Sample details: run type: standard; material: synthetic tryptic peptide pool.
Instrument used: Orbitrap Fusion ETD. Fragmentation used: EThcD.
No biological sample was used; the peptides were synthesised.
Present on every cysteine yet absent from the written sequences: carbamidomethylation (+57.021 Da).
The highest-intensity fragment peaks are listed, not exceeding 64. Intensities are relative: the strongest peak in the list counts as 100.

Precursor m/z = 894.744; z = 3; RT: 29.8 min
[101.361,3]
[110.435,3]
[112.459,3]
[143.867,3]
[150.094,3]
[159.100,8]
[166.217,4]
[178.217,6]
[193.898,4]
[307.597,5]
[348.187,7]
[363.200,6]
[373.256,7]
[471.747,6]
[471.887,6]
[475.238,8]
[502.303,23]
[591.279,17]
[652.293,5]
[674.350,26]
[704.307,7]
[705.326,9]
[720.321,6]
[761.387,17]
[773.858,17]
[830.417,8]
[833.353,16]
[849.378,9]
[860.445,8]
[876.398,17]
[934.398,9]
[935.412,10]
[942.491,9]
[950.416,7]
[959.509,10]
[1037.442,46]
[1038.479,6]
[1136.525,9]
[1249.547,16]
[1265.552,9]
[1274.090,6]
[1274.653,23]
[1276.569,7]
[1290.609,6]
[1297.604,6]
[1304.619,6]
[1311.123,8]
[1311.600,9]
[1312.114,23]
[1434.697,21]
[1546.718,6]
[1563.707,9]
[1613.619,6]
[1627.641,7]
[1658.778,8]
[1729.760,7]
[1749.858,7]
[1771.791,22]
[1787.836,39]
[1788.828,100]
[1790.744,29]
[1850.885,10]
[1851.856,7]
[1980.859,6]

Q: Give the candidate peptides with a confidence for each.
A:
- NKIEDGSVVLDSCEVSTENDQSTR	near certain

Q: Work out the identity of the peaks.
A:
1037.442: y9
674.350: c6
1274.653: c12
502.303: c4
1434.697: c13
761.387: c7
773.858: b14++
833.353: z7
1249.547: z11
959.509: c9
1850.885: c17
935.412: z8+H
1136.525: y10
849.378: y7
934.398: z8
1265.552: y11
1563.707: c14
942.491: b9
159.100: z1
475.238: z4
860.445: c8
704.307: z6
1276.569: z23++
950.416: y8
1627.641: y14
373.256: c3
1749.858: c16
348.187: z3+H
1546.718: b14
363.200: y3
720.321: y6
471.747: b9++

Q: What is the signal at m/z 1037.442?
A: The peak at m/z 1037.442 is the ion y9, which here means the last 9 residues (STENDQSTR), charge 1+.

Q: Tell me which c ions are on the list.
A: c3, c4, c6, c7, c8, c9, c12, c13, c14, c16 and c17.

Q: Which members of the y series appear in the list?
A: y3, y6, y7, y8, y9, y10, y11 and y14.